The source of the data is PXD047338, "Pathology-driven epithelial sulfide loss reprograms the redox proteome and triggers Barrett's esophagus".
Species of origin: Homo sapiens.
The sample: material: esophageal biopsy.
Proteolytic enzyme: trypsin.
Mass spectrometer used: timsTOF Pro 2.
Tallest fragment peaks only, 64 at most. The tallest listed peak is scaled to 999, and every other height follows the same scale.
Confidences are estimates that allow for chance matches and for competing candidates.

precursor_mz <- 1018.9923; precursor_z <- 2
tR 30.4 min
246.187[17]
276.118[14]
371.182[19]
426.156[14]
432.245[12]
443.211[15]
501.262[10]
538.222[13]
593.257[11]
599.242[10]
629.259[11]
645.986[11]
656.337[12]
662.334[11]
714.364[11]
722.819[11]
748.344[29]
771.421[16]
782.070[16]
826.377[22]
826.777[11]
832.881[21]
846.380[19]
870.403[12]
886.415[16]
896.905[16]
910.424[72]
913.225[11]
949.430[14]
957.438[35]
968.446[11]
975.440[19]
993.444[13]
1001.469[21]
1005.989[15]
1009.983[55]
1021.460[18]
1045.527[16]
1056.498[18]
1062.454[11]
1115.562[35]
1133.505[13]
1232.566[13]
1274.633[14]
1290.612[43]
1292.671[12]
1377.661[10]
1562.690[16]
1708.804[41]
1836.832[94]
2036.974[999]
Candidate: SIQGSSTSSSASSTLSHGEVK
Reliability: fairly high
Modifications: none | Error: +2.1 ppm | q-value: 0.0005 | Protein: Disco-interacting protein 2 homolog B (DIP2B, Q9P265) | Location: 178-198 | Order taken from the database: S1-I2, S5-S8, S12-L15, S16-H17, G18-K21
Fragment matches: y4 = 432.245, y6 +SH = 656.337, y11 = 1115.562, y17^2 = 826.377, y18 +G = 1708.804, y19 +Q = 1836.832, b8 = 748.344, b11 +SSA = 993.444, y18-NH3^2 = 846.380, y19-NH3^2 = 910.424, b11-H2O = 975.440, b12-H2O = 1062.454, prec-H2O^2 = 1009.983, prec = 2036.974, int. SST = 276.118